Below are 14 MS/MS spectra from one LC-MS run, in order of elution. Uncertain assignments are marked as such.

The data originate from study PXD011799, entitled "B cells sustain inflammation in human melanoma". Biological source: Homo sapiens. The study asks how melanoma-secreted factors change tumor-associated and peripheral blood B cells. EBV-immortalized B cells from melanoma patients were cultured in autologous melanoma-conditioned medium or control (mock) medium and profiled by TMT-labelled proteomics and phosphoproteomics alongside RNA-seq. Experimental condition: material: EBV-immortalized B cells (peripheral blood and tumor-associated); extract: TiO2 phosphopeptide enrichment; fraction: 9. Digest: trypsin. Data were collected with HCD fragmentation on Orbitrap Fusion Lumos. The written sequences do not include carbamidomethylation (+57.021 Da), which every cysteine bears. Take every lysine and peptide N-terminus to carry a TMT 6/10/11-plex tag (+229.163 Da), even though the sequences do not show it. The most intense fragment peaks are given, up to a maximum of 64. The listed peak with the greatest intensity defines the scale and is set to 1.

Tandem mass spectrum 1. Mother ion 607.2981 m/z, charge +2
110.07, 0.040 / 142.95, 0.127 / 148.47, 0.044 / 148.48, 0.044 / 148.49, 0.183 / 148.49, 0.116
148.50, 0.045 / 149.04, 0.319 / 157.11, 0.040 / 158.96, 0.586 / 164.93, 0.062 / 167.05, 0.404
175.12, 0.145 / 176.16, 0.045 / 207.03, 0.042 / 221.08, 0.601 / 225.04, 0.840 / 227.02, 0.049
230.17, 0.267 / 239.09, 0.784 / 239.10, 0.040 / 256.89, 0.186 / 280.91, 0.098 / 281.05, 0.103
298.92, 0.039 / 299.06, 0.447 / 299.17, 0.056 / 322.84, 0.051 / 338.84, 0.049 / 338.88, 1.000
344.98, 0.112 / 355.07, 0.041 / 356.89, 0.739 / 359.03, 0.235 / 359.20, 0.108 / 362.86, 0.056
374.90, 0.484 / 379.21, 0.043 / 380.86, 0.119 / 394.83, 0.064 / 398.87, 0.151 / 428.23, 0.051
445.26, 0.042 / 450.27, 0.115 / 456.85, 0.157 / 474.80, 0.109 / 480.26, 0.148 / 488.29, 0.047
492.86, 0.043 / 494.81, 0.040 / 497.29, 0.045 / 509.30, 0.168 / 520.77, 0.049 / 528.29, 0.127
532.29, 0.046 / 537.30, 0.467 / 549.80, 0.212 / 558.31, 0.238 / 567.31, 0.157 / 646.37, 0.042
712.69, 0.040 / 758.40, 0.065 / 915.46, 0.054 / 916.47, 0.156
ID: SQSRS[Phospho]PSR
Conf.: 85%
Other candidates: SQSRSPS[Phospho]R, probability 5%
Residues whose order the peaks leave open: S1-Q2, R4-S5, P6-S7
Annotation, assuming the first: cleaved tag (230.17) | precursor-H3PO4^2+ (558.31) | y1 (175.12) | y3 (359.20) | y4-H3PO4 (428.23) | b3 (532.29) | b5-H3PO4^2+ (379.21) | b2 (445.26) | y1-H2O (157.11)

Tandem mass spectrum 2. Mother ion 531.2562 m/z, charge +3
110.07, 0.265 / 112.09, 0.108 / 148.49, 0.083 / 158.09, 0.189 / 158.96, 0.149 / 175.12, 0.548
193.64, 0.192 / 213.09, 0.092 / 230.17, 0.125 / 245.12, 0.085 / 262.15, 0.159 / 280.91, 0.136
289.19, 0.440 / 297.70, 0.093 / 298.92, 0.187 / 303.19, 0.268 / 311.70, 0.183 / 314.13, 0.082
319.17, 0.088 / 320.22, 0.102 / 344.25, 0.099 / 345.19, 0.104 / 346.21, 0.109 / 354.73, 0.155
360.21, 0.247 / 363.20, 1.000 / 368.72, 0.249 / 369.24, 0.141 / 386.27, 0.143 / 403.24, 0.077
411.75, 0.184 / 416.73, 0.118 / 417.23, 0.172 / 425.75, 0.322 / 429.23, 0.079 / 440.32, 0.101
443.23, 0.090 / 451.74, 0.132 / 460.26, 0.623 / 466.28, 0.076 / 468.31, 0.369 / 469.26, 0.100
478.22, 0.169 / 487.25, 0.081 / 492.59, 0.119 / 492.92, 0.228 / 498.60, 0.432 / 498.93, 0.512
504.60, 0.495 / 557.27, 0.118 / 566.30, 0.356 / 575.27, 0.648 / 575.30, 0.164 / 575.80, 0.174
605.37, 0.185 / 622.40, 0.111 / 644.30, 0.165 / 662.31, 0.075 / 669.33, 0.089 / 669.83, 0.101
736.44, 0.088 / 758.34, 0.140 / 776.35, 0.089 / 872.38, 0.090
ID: RVHNNS[Phospho]PDTSR
Conf.: 99%
Protein: BUD13 homolog (BUD13, Q9BRD0)
Taxon: Homo sapiens
Residues whose order the peaks leave open: V2-H3
Annotation: y3 (363.20) | y5 (575.27) | b6-H3PO4^2+ (460.26) | y1 (175.12) | precursor-H3PO4^3+ iso1 (498.93) | precursor-H3PO4^3+ (498.60) | b2-NH3 (468.31) | b8-H3PO4^2+ (566.30) | b5^2+ (425.75) | b3-NH3^2+ (303.19) | imm H (110.07) | b4^2+ (368.72) | b4-NH3^2+ (360.21) | b1^2+ (193.64) | y1-NH3 (158.09) | b3-NH3 (605.37) | b3^2+ (311.70) | b5-NH3^2+ (417.23) | y4 (478.22) | y6-H3PO4 (644.30) | y2 (262.15) | b1 (386.27) | y7-H3PO4 (758.34) | cleaved tag (230.17) | y5-H2O (557.27) | b3 (622.40) | imm R-NH3 (112.09) | y3-H2O (345.19) | internal PD (213.09) | y8-H3PO4 (872.38) | b4 (736.44) | y2-NH3 (245.12) | internal PDT (314.13)

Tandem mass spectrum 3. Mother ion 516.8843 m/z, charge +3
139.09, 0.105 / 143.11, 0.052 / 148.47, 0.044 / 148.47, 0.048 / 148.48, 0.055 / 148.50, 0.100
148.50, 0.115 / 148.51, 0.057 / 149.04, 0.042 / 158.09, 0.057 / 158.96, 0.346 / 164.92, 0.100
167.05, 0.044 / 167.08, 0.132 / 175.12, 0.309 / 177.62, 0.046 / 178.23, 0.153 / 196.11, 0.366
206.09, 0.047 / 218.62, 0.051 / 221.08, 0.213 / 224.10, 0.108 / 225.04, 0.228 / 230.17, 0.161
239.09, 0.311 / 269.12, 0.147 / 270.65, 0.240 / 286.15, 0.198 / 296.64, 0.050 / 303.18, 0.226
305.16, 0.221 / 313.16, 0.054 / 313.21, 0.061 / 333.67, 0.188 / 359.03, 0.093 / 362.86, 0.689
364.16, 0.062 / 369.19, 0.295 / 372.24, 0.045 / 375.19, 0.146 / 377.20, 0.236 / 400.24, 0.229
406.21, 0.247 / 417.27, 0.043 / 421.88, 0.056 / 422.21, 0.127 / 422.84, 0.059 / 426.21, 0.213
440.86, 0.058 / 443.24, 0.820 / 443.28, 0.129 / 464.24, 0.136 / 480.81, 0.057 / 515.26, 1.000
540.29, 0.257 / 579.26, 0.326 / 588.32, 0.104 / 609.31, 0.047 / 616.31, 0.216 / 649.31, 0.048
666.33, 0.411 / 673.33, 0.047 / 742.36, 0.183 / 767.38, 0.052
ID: AS[Phospho]AY[Phospho]TGM[Oxidation]LSSR
Conf.: 85%
Protein: InaD-like protein (PATJ, Q8NI35)
Taxon: Homo sapiens
Residues whose order the peaks leave open: A1-Y4, M7-S10
Annotation: y6 (666.33) | y1 (175.12) | y5^2+ (305.16) | y6^2+ (333.67) | cleaved tag (230.17) | y1-NH3 (158.09) | y7 (767.38) | y5-NH3^2+ (296.64) | y6-NH3 (649.31) | y5 (609.31)

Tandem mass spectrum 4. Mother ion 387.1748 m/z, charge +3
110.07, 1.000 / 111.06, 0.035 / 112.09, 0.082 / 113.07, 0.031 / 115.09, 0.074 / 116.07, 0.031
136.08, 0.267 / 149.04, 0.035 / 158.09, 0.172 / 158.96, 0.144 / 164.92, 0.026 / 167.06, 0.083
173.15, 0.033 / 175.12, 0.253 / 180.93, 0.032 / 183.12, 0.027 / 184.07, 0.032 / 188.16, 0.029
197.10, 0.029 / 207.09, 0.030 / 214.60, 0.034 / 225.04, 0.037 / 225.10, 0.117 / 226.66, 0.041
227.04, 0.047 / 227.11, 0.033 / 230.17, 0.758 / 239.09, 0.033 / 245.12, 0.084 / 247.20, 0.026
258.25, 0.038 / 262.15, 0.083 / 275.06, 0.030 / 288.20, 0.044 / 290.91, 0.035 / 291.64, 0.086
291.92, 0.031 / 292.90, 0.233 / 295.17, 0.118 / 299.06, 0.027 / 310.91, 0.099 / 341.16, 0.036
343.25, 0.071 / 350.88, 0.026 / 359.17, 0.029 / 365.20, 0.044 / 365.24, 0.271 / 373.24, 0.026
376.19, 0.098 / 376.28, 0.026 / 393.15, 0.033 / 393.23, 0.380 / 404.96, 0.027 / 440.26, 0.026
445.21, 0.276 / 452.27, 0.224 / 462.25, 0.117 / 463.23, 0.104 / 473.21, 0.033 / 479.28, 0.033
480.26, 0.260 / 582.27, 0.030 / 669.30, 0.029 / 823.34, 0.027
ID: YSHS[Phospho]NSR
Conf.: 99%
Protein: Elongator complex protein 1 (ELP1, O95163)
Taxon: Homo sapiens
Residues whose order the peaks leave open: H3-S4
Annotation: imm H (110.07) | cleaved tag (230.17) | b1 (393.23) | y4-H3PO4 (445.21) | a1 (365.24) | imm Y (136.08) | b2 (480.26) | y1 (175.12) | a2 (452.27) | y1-NH3 (158.09) | internal SH (225.10) | b2-H2O (462.25) | y3 (376.19) | y5-H3PO4^2+ (291.64) | y2-NH3 (245.12) | y2 (262.15) | imm R-NH3 (112.09) | y5-H3PO4 (582.27) | internal SH-H2O (207.09) | y6-H3PO4 (669.30) | y3-NH3 (359.17) | internal SH-CO (197.10)

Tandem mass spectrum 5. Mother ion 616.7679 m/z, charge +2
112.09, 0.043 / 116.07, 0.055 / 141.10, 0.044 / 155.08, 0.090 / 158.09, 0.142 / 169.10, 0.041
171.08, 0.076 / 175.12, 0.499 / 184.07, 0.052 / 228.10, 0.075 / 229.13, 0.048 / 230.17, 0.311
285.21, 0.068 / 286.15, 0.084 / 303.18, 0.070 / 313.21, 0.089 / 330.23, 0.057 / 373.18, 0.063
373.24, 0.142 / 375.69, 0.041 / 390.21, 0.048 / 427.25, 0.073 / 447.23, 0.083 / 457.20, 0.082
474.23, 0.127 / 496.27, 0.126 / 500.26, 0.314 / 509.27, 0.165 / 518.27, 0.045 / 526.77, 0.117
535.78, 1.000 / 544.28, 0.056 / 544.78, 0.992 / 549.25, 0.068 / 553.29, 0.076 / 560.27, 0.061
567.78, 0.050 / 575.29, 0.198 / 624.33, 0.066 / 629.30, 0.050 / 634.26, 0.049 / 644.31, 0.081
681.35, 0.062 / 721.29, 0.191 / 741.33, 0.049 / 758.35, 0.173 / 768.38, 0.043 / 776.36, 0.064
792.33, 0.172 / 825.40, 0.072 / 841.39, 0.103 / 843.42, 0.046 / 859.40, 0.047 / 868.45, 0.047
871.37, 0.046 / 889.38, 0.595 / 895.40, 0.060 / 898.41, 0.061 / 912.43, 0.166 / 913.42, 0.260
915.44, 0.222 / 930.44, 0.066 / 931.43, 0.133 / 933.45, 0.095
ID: M[Oxidation]NS[Phospho]GAGSGAR
Conf.: 99%
Protein: Probable E3 ubiquitin-protein ligase HERC1 (HERC1, Q15751)
Taxon: Homo sapiens
Residues whose order the peaks leave open: M1-S3, G8-A9
Annotation: y1 (175.12) | y6-H2O (500.26) | cleaved tag (230.17) | y7 (575.29) | y9-H3PO4 (758.35) | y1-NH3 (158.09) | y3-NH3 (286.15) | y5 (447.23) | y8-H3PO4 (644.31) | b2-CH4SO (427.25) | y3 (303.18) | y4-NH3 (373.18) | b3-H3PO4 (560.27) | precursor-H3PO4^2+ (567.78) | y4 (390.21) | y2-NH3 (229.13) | y6 (518.27) | imm R-NH3 (112.09)

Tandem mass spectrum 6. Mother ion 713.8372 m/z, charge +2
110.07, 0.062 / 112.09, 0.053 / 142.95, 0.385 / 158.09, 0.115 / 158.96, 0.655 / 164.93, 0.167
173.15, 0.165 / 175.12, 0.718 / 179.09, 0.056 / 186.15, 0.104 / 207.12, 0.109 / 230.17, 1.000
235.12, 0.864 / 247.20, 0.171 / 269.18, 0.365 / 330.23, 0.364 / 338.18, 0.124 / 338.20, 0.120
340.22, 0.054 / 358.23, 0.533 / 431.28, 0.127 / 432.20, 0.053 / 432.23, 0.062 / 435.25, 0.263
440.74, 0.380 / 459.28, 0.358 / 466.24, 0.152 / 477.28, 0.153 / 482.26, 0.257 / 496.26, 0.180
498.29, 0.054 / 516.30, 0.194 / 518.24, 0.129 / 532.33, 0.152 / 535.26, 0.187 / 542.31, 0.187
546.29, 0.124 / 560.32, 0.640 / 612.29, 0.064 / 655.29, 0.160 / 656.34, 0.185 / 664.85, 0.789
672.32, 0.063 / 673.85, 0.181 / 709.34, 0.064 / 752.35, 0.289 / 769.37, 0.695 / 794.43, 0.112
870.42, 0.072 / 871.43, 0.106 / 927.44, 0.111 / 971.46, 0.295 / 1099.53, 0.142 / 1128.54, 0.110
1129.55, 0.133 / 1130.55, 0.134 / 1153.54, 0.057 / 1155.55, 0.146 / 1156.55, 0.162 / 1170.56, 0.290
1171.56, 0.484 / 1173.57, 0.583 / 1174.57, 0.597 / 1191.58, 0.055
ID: QTTPHS[Phospho]QYR
Conf.: 99%
Protein: Pleckstrin homology domain-containing family O member 1 (PLEKHO1, Q53GL0)
Taxon: Homo sapiens
Residues whose order the peaks leave open: P4-H5
Annotation: cleaved tag (230.17) | precursor-H3PO4^2+ (664.85) | y1 (175.12) | y6-H3PO4 (769.37) | b3 (560.32) | b1 (358.23) | a1 (330.23) | b2 (459.28) | y8-H3PO4 (971.46) | y4-H3PO4 (535.26) | b3-H2O (542.31) | b7-H3PO4^2+ (496.26) | a3 (532.33) | y3 (466.24) | a2 (431.28) | y2 (338.18) | y1-NH3 (158.09) | b5 (794.43) | y7-H3PO4 (870.42) | y5-H3PO4 (672.32) | imm H (110.07) | b6-H3PO4^2+ (432.23) | imm R-NH3 (112.09)

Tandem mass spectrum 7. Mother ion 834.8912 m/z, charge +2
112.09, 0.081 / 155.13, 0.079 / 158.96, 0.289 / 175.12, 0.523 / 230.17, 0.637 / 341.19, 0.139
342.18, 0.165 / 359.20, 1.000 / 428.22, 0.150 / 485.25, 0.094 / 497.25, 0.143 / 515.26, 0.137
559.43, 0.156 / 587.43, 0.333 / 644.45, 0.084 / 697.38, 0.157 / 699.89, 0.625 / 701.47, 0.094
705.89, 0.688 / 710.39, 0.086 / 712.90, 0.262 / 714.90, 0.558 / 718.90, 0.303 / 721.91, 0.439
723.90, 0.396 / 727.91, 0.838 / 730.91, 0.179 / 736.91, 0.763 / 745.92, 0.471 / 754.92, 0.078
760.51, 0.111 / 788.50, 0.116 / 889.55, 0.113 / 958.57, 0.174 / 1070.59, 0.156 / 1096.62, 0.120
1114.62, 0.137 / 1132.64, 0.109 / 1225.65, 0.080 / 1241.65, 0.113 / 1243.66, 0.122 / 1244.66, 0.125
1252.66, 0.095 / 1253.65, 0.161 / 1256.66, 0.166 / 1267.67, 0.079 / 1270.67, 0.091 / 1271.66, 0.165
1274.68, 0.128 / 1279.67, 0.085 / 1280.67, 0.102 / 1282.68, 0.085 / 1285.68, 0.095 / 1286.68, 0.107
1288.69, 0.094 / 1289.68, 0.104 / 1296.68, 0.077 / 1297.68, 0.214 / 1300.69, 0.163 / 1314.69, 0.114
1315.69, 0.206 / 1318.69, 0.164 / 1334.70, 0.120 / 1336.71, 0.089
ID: KGGSTS[Phospho]SS[Phospho]PSR
Conf.: 90%
Protein: Delta(14)-sterol reductase LBR (LBR, Q14739)
Taxon: Homo sapiens
Residues whose order the peaks leave open: S6-S8, P9-S10
Annotation: y3 (359.20) | cleaved tag (230.17) | y1 (175.12) | b1 (587.43) | b6-H3PO4 (958.57) | y3-NH3 (342.18) | a1 (559.43) | y4-H3PO4 (428.22) | y3-H2O (341.19) | y5-H3PO4 (515.26) | b4 (788.50) | b5 (889.55) | a4 (760.51) | b3 (701.47) | b2 (644.45) | imm R-NH3 (112.09)

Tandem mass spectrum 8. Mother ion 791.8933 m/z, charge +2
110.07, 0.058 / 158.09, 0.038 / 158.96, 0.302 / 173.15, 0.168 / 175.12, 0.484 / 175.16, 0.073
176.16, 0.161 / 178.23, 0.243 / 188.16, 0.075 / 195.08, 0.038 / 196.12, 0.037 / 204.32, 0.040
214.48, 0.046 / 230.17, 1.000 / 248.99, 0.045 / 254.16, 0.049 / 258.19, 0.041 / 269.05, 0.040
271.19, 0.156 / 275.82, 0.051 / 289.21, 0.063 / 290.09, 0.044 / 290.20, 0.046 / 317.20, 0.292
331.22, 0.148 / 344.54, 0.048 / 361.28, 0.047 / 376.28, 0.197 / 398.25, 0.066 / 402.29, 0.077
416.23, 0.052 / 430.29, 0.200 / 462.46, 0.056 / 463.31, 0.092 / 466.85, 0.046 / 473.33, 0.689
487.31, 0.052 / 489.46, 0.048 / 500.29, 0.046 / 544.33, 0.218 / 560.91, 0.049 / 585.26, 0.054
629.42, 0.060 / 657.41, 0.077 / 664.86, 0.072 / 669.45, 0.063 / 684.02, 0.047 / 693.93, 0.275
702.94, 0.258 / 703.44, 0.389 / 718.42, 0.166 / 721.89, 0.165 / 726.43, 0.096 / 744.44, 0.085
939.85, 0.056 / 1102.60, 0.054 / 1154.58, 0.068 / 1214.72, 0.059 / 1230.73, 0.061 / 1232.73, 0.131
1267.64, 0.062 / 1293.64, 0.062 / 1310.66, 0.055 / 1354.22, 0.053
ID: SLGGISPS[Phospho]EDRR
Conf.: 95%
Protein: Unconventional myosin-IXa (MYO9A, B2RTY4)
Taxon: Homo sapiens
Residues whose order the peaks leave open: P7-D10
Annotation: cleaved tag (230.17) | y1 (175.12) | b1 (317.20) | b4 (544.33) | b2 (430.29) | y2 (331.22) | b6-H2O (726.43) | b6 (744.44) | a2 (402.29) | b5 (657.41) | b10-H3PO4 (1154.58) | a1 (289.21) | a5 (629.42) | b3 (487.31) | y1-NH3 (158.09)

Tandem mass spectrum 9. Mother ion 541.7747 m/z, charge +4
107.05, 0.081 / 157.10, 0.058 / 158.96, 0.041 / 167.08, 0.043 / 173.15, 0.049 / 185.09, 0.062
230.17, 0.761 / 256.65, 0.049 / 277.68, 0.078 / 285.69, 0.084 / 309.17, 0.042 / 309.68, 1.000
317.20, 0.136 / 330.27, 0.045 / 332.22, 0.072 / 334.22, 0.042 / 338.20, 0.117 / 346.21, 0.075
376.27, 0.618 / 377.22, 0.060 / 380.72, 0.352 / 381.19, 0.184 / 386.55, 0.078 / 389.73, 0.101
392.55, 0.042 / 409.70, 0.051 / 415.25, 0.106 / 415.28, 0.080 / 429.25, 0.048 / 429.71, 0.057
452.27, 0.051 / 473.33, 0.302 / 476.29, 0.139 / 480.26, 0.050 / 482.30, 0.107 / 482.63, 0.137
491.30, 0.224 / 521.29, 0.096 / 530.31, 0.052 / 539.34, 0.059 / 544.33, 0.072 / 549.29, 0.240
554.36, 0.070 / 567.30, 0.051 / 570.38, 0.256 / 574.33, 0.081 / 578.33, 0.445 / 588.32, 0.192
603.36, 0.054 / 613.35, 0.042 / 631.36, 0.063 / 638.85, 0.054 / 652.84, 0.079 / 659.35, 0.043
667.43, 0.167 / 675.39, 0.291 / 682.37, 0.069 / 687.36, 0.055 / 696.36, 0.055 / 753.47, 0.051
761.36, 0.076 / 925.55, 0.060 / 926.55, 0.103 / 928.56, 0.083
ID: SYS[Phospho]PDGKESPSDK
Conf.: 98%
Protein: Matrin-3 (MATR3, P43243)
Taxon: Homo sapiens
Residues whose order the peaks leave open: S3-S9
Annotation: cleaved tag (230.17) | y1 (376.27) | y3 (578.33) | y4 (675.39) | b3-H3PO4 (549.29) | y2 (491.30) | b7-H3PO4^2+ (588.32) | b1 (317.20) | y4^2+ (338.20) | b8-H3PO4^2+ (652.84) | b5-H3PO4 (761.36) | internal GKE (544.33) | internal GKES (631.36) | b9-H3PO4^2+ (696.36) | internal DGK (530.31) | a2 (452.27) | b2 (480.26) | internal DGKE (659.35)

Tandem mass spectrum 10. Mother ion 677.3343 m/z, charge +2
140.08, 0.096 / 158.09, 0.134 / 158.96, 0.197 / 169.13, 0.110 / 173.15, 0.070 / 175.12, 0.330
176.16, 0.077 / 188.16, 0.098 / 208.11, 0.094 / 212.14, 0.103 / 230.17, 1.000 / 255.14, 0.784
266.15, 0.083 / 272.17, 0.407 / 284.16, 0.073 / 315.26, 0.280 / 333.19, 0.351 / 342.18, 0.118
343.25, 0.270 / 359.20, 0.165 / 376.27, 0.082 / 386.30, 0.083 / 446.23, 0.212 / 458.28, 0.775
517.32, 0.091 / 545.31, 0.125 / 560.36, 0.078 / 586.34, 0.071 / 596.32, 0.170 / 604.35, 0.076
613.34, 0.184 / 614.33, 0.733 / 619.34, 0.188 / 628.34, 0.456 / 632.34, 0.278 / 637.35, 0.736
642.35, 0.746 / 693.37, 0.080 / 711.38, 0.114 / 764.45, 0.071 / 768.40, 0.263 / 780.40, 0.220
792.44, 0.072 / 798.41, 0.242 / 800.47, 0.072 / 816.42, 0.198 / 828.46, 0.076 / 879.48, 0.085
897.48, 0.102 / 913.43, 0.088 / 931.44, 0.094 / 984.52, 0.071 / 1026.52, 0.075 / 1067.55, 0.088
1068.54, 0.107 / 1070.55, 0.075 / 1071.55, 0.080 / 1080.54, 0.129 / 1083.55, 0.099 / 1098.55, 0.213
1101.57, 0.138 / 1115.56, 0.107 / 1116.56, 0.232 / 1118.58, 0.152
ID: LDSS[Phospho]PVSSPR
Conf.: 55%
Other candidates: LDSSPVS[Phospho]SPR, probability 40%
Protein: Zinc finger C3H1 domain-containing protein (ZFC3H1, O60293)
Taxon: Homo sapiens
Annotation, assuming the first: cleaved tag (230.17) | y2-NH3 (255.14) | b2 (458.28) | y6 (642.35) | b4-H3PO4 (614.33) | precursor-H3PO4^2+ (628.34) | y2 (272.17) | y1 (175.12) | a1 (315.26) | b1 (343.25) | y8-H3PO4 (798.41) | y4 (446.23) | y3 (359.20) | y1-NH3 (158.09) | b3 (545.31) | y3-NH3 (342.18) | b5-H3PO4 (711.38) | b7-H3PO4 (897.48) | a3 (517.32) | y9-H3PO4 (913.43) | internal PVS-H2O (266.15) | internal PVS (284.16) | b8-H3PO4 (984.52)

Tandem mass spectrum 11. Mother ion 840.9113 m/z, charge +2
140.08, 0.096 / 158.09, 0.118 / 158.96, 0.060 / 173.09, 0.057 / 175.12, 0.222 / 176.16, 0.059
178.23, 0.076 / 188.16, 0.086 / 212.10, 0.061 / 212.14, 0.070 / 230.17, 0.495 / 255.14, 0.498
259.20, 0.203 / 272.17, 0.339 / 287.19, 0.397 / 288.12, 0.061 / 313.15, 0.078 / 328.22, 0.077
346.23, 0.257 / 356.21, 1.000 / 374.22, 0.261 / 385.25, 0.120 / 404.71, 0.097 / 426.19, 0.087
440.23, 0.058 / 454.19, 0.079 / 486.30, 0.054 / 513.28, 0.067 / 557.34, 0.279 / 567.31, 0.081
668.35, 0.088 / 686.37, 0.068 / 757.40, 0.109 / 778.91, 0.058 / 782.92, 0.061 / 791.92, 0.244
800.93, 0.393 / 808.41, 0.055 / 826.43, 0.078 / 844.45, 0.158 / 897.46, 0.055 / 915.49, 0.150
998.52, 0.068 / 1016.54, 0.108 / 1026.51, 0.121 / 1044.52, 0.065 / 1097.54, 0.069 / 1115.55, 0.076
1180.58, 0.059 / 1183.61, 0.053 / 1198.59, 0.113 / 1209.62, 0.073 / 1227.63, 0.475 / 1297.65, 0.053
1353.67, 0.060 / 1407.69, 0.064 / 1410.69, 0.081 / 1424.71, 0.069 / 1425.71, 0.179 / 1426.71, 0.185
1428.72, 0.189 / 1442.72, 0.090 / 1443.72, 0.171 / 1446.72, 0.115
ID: GS[Phospho]PNTASAEATLPR
Conf.: 99%
Protein: Integrator complex assembly factor BRAT1 (BRAT1, Q6PJG6)
Taxon: Homo sapiens
Residues whose order the peaks leave open: P3-N4, S7-E9
Annotation: b2-H3PO4 (356.21) | y2-NH3 (255.14) | cleaved tag (230.17) | y12 (1227.63) | b1 (287.19) | y2 (272.17) | y5 (557.34) | precursor-H3PO4^2+ (791.92) | y1 (175.12) | a1 (259.20) | y8 (844.45) | y9 (915.49) | b9-H3PO4 (1026.51) | y3 (385.25) | y1-NH3 (158.09) | b11-H3PO4 (1198.59) | y10 (1016.54) | b5-H3PO4 (668.35) | a2 (426.19) | b4-H3PO4 (567.31) | b2 (454.19) | internal PNT (313.15) | b7-H3PO4 (826.43) | y12-H2O (1209.62) | b10-H3PO4 (1097.54) | y10-H2O (998.52) | internal PN (212.10) | internal SAE (288.12) | internal TA (173.09) | b8-H3PO4 (897.46) | y4 (486.30)

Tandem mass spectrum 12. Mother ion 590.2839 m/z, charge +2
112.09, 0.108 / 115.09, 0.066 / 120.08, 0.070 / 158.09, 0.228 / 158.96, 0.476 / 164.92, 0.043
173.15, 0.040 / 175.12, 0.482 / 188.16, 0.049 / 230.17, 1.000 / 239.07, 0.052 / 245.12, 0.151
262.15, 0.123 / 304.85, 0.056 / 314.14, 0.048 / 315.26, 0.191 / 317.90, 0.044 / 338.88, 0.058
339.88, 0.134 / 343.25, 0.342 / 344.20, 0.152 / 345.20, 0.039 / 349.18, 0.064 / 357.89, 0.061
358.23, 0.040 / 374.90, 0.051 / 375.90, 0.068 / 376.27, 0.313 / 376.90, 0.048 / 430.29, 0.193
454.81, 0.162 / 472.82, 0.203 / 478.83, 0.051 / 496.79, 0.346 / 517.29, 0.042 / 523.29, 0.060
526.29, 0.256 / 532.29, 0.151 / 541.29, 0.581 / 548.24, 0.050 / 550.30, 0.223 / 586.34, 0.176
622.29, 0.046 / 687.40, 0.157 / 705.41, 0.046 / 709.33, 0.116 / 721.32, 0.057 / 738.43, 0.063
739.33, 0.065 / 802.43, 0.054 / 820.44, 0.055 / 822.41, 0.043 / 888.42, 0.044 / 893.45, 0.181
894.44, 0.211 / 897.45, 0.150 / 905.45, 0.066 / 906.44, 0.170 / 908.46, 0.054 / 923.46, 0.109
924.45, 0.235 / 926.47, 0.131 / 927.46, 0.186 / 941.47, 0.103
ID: LSSS[Phospho]FSSR
Conf.: 55%
Other candidates: LSS[Phospho]SFSSR, probability 35%
Protein: Bromodomain adjacent to zinc finger domain protein 1A (BAZ1A, Q9NRL2)
Taxon: Homo sapiens
Annotation, assuming the first: cleaved tag (230.17) | precursor-H3PO4^2+ (541.29) | y1 (175.12) | b1 (343.25) | y1-NH3 (158.09) | b2 (430.29) | a1 (315.26) | b4-H3PO4 (586.34) | y2-NH3 (245.12) | y2 (262.15) | imm R-NH3 (112.09) | imm F (120.08) | y7-H3PO4 (739.33) | y3 (349.18) | b6-H3PO4 (820.44)

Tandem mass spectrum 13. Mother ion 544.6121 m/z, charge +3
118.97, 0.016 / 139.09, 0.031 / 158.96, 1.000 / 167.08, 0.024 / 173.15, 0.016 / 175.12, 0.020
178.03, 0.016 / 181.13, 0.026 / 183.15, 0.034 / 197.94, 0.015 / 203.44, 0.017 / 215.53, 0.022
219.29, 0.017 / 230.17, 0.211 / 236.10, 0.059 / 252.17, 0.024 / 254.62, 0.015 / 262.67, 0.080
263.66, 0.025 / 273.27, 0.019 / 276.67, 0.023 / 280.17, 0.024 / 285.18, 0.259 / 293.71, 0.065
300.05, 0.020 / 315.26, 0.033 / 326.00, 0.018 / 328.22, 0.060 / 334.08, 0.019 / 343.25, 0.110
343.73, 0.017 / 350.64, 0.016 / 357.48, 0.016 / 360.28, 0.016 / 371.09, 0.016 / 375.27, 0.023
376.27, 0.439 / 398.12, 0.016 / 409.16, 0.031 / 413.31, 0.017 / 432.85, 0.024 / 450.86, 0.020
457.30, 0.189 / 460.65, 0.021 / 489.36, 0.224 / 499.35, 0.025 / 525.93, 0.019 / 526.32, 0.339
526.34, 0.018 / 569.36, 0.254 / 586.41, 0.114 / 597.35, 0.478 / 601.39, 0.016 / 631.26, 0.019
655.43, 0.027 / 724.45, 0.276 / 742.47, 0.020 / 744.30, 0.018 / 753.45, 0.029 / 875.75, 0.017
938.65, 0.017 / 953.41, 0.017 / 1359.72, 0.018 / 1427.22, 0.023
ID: INS[Phospho]APSS[Phospho]PIK
Conf.: 98%
Protein: Transcription factor E2F8 (E2F8, A0AVK6)
Taxon: Homo sapiens
Residues whose order the peaks leave open: S3-S7
Annotation: b4-H3PO4 (597.35) | y1 (376.27) | b3-H3PO4 (526.32) | y2 (489.36) | cleaved tag (230.17) | b2 (457.30) | y3 (586.41) | b1 (343.25) | y3^2+ (293.71) | y4-H3PO4^2+ (328.22) | a1 (315.26) | y4-H3PO4 (655.43) | y5-H3PO4 (742.47)

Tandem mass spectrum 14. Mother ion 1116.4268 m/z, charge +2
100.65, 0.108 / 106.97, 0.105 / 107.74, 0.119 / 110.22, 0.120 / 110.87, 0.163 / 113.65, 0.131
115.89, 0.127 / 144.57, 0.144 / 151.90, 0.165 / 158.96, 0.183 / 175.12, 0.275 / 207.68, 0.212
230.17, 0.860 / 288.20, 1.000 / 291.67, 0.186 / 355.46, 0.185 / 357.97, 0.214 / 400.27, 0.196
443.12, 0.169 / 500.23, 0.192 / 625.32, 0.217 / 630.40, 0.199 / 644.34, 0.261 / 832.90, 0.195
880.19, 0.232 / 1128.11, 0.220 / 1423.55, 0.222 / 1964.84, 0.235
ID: IGDEYAEDS[Phospho]S[Phospho]DEEDIR
Conf.: 35%
Other candidates: IGDEY[Phospho]AEDS[Phospho]SDEEDIR, probability 30%; IGDEY[Phospho]AEDSS[Phospho]DEEDIR, probability 25%
Protein: Ribosome biogenesis protein BOP1 (BOP1, Q14137)
Taxon: Homo sapiens
Annotation, assuming the first: y2 (288.20) | cleaved tag (230.17) | y1 (175.12) | b4 (644.34) | b2 (400.27)